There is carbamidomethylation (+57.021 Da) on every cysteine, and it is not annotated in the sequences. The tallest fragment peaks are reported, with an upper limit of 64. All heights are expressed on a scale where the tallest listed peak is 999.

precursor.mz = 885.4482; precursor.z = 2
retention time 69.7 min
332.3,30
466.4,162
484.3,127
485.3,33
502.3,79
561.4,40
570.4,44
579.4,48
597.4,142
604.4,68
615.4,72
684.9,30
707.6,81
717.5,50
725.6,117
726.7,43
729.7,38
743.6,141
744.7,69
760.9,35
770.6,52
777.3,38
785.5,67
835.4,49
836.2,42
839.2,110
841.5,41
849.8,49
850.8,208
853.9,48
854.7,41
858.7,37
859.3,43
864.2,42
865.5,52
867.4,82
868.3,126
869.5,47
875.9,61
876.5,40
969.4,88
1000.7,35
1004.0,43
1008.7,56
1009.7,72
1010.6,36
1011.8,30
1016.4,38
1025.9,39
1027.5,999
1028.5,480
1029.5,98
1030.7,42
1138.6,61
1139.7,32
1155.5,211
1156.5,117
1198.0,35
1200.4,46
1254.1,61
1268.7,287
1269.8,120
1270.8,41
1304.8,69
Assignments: 570.4 = y4, 1027.5 = y8, 1155.5 = y9 +Q, 1268.7 = y10 +L, 785.5 = y13++ +TTV, 502.3 = b5, 615.4 = b6 +L, 743.6 = b7 +Q, 1138.6 = y9-NH3, 484.3 = b5-H2O, 597.4 = b6-H2O, 876.5 = precursor-H2O++, 744.7 = b7 13C, 1028.5 = y8 13C, 1139.7 = y9-NH3 13C, 1156.5 = y9 13C, 1269.8 = y10 13C
Sequence: SITTVLQPCSLFM(ox)EK
Match probability: 99%
Other possibilities: none
Calculated monoisotopic mass: 1768.8739 Da | Precursor error: +4.5 ppm | Share of listed intensity explained: 53% | Bond coverage: 5 of 14 | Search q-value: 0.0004 | Protein's organism: Mus musculus | Measured neutral mass: 1768.882 Da

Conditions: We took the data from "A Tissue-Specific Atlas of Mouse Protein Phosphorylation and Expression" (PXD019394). Sample origin: Mus musculus. enzyme=trypsin. Tandem mass spectra were obtained on LTQ Orbitrap by means of CID fragmentation. Expect fragment mass errors of up to 0.5 m/z.